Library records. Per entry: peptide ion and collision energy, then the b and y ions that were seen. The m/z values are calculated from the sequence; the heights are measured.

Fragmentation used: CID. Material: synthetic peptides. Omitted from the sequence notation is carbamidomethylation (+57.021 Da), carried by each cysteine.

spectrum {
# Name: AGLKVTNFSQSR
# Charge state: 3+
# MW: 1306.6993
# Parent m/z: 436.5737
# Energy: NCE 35
Ion m/z   Intensity label
129.066   4         b2
131.579   1         y2++
175.119   2         y1
195.608   3         y3++
235.160   1         b5++
239.124   12        y4++
242.150   6         b3
262.151   20        y2
285.684   1         b6++
312.659   31        y5++
342.706   12        b7++
369.680   4         y6++
370.245   4         b4
390.210   67        y3
416.240   32        b8++
420.204   3         y7++
459.756   34        b9++
469.313   4         b5
469.738   4         y8++
477.242   100       y4
523.785   4         b10++
533.786   9         y9++
567.301   2         b11++
570.361   7         b6
590.328   17        y10++
618.838   10        y11++
624.310   17        y5
684.404   49        b7
738.353   1         y6
831.472   9         b8
918.504   1         b9
1046.563  1         b10
}

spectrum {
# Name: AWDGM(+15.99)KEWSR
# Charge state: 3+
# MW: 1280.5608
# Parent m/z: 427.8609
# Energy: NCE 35
Ion m/z   Intensity label
175.119   1         y1
224.619   1         y3++
258.124   16        b2
262.151   1         y2
289.140   1         y4++
353.155   1         b6++
353.188   1         y5++
373.151   2         b3
417.676   3         b7++
430.172   1         b4
448.230   2         y3
455.216   8         y7++
510.716   1         b8++
512.729   100       y8++
577.208   1         b5
577.273   1         y4
605.769   8         y9++
705.302   1         b6
705.368   1         y5
834.345   1         b7
1024.452  1         y8
}

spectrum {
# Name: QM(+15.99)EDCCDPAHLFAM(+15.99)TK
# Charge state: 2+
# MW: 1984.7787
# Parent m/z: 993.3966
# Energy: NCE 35
Ion m/z   Intensity label
395.196   3         y3
405.144   1         b3
466.233   8         y4
516.271   1         y9++
520.171   7         b4
573.784   1         y10++
613.301   16        y5
630.708   1         b10++
653.800   1         y11++
680.201   5         b5
726.385   9         y6
733.815   36        y12++
760.784   1         b12++
791.328   8         y13++
796.302   1         b13++
840.232   1         b6
855.850   5         y14++
863.444   15        y7
869.820   2         b14++
920.344   13        b15++
929.367   19        y15++
934.482   3         y8
955.259   23        b7
1031.534  100       y9
1052.312  1         b8
1123.349  1         b9
1146.561  7         y10
1260.408  3         b10
1306.592  5         y11
1373.492  4         b11
1466.623  16        y12
1520.560  2         b12
1581.649  4         y13
1591.597  3         b13
1710.692  2         y14
1839.681  1         b15
}

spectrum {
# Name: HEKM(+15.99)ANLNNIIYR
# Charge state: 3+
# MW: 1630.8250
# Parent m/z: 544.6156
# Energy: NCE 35
Ion m/z   Intensity label
175.119   5         y1
198.106   1         b3++
226.137   1         y3++
267.109   8         b2
271.623   1         b4++
282.679   1         y4++
307.142   2         b5++
338.182   25        y2
364.163   5         b6++
395.204   3         b3
396.722   2         y6++
420.705   13        b7++
451.266   100       y3
453.264   4         y7++
477.727   22        b8++
510.285   3         y8++
542.239   1         b4
545.804   1         y9++
564.350   45        y4
591.290   19        b10++
613.276   6         b5
619.322   1         y10++
647.832   6         b11++
678.393   49        y5
683.369   18        y11++
727.319   8         b6
729.364   7         b12++
747.890   23        y12++
792.436   51        y6
840.403   4         b7
905.520   12        y7
954.446   2         b8
1019.563  2         y8
1068.489  1         b9
1090.600  1         y9
1181.573  1         b10
1237.636  1         y10
}

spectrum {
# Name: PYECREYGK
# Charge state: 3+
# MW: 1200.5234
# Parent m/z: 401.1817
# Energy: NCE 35
Ion m/z   Intensity label
147.113   2         y1
184.102   1         y3++
204.134   2         y2
261.123   8         b2
326.674   1         y5++
353.652   1         b5++
367.198   11        y3
390.166   19        b3
406.690   11        y6++
418.174   8         b6++
471.211   43        y7++
496.240   3         y4
499.705   4         b7++
528.216   9         b8++
552.743   100       y8++
652.341   1         y5
706.298   1         b5
812.372   1         y6
835.340   1         b6
941.415   1         y7
}

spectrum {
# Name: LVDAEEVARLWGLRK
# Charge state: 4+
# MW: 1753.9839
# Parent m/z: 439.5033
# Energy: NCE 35
Ion m/z   Intensity label
147.113   1         y1
152.111   1         y2++
158.445   1         y4+++
213.160   100       b2
220.471   1         y5+++
237.163   1         y4++
258.166   1         y6+++
303.214   1         y2
310.199   1         y7+++
328.187   10        b3
330.203   4         y5++
333.879   1         y8+++
366.901   16        y9+++
386.745   5         y6++
399.224   5         b4
409.916   11        y10+++
416.298   2         y3
452.930   13        y11+++
464.796   10        y7++
473.319   15        y4
476.609   2         y12+++
492.261   3         b9++
528.266   6         b5
536.967   3         b14+++
549.848   60        y9++
614.370   67        y10++
641.843   1         b11++
657.309   9         b6
659.399   5         y5
670.354   5         b12++
678.891   66        y11++
714.410   11        y12++
756.377   1         b7
771.923   4         y13++
772.483   6         y6
821.457   1         y14++
983.516   1         b9
}

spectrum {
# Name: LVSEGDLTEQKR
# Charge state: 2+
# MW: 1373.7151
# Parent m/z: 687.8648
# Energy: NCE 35
Ion m/z   Intensity label
213.160   2         b2
300.192   2         b3
303.214   2         y2
387.727   3         y6++
429.234   1         b4
431.272   9         y3
445.241   1         y7++
473.751   12        y8++
486.256   1         b5
538.273   8         y9++
560.315   9         y4
581.789   100       y10++
601.283   5         b6
631.323   15        y11++
661.363   20        y5
714.367   2         b7
774.447   23        y6
815.415   1         b8
889.474   7         y7
944.457   1         b9
946.495   23        y8
1072.516  1         b10
1075.538  5         y9
1162.570  27        y10
1200.611  1         b11
1261.638  1         y11
}

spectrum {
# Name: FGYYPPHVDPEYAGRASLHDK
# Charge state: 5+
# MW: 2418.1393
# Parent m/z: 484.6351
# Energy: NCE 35
Ion m/z   Intensity label
147.113   1         y1
171.432   1         y4+++
200.103   1         y3++
200.443   1         y5+++
205.097   7         b2
224.122   1         y6+++
262.140   2         y2
276.156   1         y7+++
295.163   1         y8+++
300.161   7         y5++
318.842   6         y9+++
368.160   8         b3
373.196   33        y10+++
399.199   4         y3
431.698   2         b7++
442.241   28        y8++
448.562   24        y12+++
477.759   32        y9++
512.283   2         y4
531.224   6         b4
538.745   22        b9++
559.291   90        y10++
565.613   4         y15+++
583.939   1         b15+++
587.272   26        b10++
597.964   14        y16+++
599.315   3         y5
607.618   2         b16+++
623.812   1         y11++
628.277   2         b5
630.315   100       y17+++
636.629   2         b17+++
651.793   35        b11++
670.352   5         y6
672.339   7         y12++
674.323   1         b18+++
684.669   44        y18+++
725.329   1         b6
729.852   1         y13++
733.325   7         b12++
758.352   2         b20+++
779.386   1         y14++
826.453   1         y7
862.388   1         b7
875.405   1         b15++
883.474   1         y8
896.442   1         y16++
944.969   1         y17++
954.439   1         b17++
954.512   1         y9
961.457   1         b8
1026.500  1         y18++
1076.484  1         b9
1079.511  1         b19++
1302.579  1         b11
}

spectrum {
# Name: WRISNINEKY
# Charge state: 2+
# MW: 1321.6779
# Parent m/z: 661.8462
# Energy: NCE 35
Ion m/z   Intensity label
310.176   16        y2
329.177   3         b5++
343.188   10        b2
390.698   2         y6++
434.214   6         y7++
439.219   6         y3
442.741   3         b7++
456.272   6         b3
507.262   9         b8++
543.304   11        b4
553.262   20        y4
571.309   35        b9++
657.347   3         b5
666.346   1         y5
770.431   36        b6
780.389   2         y6
867.421   6         y7
884.474   41        b7
980.505   5         y8
1013.516  100       b8
1141.611  7         b9
}

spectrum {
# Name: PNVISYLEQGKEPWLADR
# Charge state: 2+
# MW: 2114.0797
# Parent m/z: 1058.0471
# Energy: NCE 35
Ion m/z   Intensity label
311.171   4         b3
361.183   5         y3
424.255   5         b4
474.267   7         y4
511.287   3         b5
600.312   1         y10++
615.330   1         b11++
660.346   6         y5
664.833   1         y11++
674.351   6         b6
679.851   1         b12++
721.375   1         y12++
728.378   1         b13++
757.399   100       y6
787.435   6         b7
802.907   4         y13++
821.417   1         b14++
846.423   10        y14++
886.442   37        y7
902.965   14        y15++
913.478   4         b16++
916.477   11        b8
952.499   9         y16++
970.991   3         b17++
1009.521  5         y17++
1014.537  17        y8
1044.536  8         b9
1071.558  39        y9
1101.557  5         b10
1199.617  26        y10
1229.652  18        b11
1328.659  37        y11
1358.695  50        b12
1441.743  32        y12
1455.748  1         b13
1604.807  16        y13
1641.827  4         b14
1691.839  27        y14
1754.911  8         b15
1804.923  6         y15
1825.948  5         b16
1903.991  1         y16
1940.975  20        b17
}

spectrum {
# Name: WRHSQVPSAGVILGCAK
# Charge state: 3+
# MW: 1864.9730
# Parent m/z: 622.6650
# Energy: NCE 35
Ion m/z   Intensity label
218.105   2         y4++
218.150   2         y2
274.647   1         y5++
284.143   2         b4++
331.189   5         y6++
343.188   5         b2
348.172   15        b5++
378.181   4         y3
380.723   2         y7++
397.706   47        b6++
409.234   1         y8++
435.202   56        y4
444.752   2         y9++
446.233   11        b7++
488.268   4         y10++
489.749   13        b8++
525.267   40        b9++
536.795   96        y11++
548.286   40        y5
553.778   37        b10++
567.279   4         b4
586.329   19        y12++
603.312   100       b11++
650.358   2         y13++
659.854   56        b12++
661.370   61        y6
693.874   2         y14++
695.337   17        b5
716.396   86        b13++
744.907   12        b14++
760.439   11        y7
762.404   15        y15++
794.406   89        b6
817.460   36        y8
824.922   6         b15++
840.454   2         y16++
860.441   11        b16++
888.497   12        y9
891.458   1         b7
975.529   10        y10
978.490   1         b8
1049.528  2         b9
1072.582  45        y11
1106.549  2         b10
1171.650  1         y12
1205.617  1         b11
1318.702  1         b12
}

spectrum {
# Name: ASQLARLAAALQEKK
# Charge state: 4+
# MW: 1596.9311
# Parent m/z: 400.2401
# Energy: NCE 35
Ion m/z   Intensity label
138.108   1         y2++
147.113   1         y1
159.076   5         b2
239.482   1         y6+++
263.161   1         y7+++
266.658   1         y4++
275.208   3         y2
287.135   1         b3
314.182   2         b6++
323.200   1         y5++
324.534   1         y9+++
358.719   1         y6++
370.724   1         b7++
376.568   3         y10+++
394.237   1         y7++
400.219   1         b4
400.247   1         y11+++
404.250   1         y3
406.243   1         b8++
429.756   3         y8++
437.942   35        y12+++
441.761   1         b9++
471.256   1         b5
477.280   1         b10++
480.628   100       y13+++
484.616   1         b14+++
486.298   2         y9++
509.639   56        y14+++
532.309   2         y4
564.348   1         y10++
599.867   1         y11++
627.357   1         b6
645.393   1         y5
656.409   1         y12++
662.373   1         b13++
716.430   1         y6
720.438   1         y13++
726.420   1         b14++
740.441   1         b7
787.467   1         y7
811.478   1         b8
858.504   1         y8
882.516   1         b9
953.553   1         b10
1066.637  1         b11
}

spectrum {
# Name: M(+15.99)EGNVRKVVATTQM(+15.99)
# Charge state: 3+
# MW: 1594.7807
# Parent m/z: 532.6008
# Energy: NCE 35
Ion m/z   Intensity label
166.053   12        y1
277.085   5         b2
294.112   2         y2
334.107   1         b3
352.163   1         b6++
395.159   2         y3
416.211   1         b7++
447.242   1         y8++
448.150   2         b4
465.745   5         b8++
496.207   5         y4
515.279   100       b9++
525.292   1         y9++
547.218   2         b5
550.798   3         b10++
567.244   2         y5
574.826   1         y10++
601.322   7         b11++
631.848   1         y11++
651.845   10        b12++
660.359   6         y12++
666.313   3         y6
703.319   1         b6
715.875   75        b13++
724.880   3         y13++
765.381   1         y7
831.414   1         b7
893.476   1         y8
930.483   1         b8
1029.551  1         b9
1049.577  1         y9
1100.588  1         b10
1201.636  1         b11
1302.683  1         b12
}

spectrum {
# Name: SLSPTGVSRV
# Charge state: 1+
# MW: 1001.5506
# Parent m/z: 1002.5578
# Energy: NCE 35
Ion m/z   Intensity label
288.155   1         b3
361.219   6         y3
385.208   1         b4
460.288   3         y4
486.256   1         b5
517.309   10        y5
543.277   3         b6
618.357   3         y6
642.346   33        b7
715.410   30        y7
729.378   3         b8
802.442   14        y8
885.479   100       b9
915.526   4         y9
}